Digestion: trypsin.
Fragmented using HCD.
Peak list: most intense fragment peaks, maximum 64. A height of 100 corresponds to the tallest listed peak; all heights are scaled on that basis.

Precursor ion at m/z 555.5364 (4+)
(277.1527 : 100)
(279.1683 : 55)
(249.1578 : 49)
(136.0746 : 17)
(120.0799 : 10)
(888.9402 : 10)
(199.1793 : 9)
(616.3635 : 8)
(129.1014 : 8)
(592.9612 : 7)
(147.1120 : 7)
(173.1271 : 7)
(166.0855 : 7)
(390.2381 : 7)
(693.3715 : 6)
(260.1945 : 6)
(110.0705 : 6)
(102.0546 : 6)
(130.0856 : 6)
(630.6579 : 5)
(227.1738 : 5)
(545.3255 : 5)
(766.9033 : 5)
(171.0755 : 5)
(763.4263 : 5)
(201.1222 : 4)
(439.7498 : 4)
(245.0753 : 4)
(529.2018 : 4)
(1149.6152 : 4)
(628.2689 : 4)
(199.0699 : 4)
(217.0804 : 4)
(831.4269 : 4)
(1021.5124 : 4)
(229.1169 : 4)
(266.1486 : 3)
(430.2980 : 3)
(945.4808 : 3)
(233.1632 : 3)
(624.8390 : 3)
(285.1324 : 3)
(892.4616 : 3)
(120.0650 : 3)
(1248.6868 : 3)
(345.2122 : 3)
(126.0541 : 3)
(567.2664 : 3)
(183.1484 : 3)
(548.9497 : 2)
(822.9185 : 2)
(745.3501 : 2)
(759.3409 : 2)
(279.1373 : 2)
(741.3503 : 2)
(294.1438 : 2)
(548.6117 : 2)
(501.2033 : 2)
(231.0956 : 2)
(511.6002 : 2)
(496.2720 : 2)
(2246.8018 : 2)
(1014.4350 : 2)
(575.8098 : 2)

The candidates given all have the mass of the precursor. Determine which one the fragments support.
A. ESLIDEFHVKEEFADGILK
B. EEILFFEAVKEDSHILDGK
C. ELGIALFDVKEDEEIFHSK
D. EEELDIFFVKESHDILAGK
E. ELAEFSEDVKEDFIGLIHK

A: ESLIDEFHVKEEFADGILK.

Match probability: 0.99
Peaks accounted for:
a1 102.0546
H immonium 110.0705
F immonium 120.0799
y1-H2O 129.1014
y1-NH3 130.0856
y1 147.1120
b2-H2O 199.0699
b2 217.0804
y2 260.1945
y4 430.2980
y13+++ 511.6002
internal-DEFH 529.2018
y5 545.3255
y15+++ 592.9612
y6 616.3635
y11++ 624.8390
y16+++ 630.6579
y12++ 693.3715
y7 763.4263
y13++ 766.9033
y14-NH3++ 822.9185
y14++ 831.4269
y15++ 888.9402
y8 892.4616
y16++ 945.4808
y9 1021.5124
y10 1149.6152
y11 1248.6868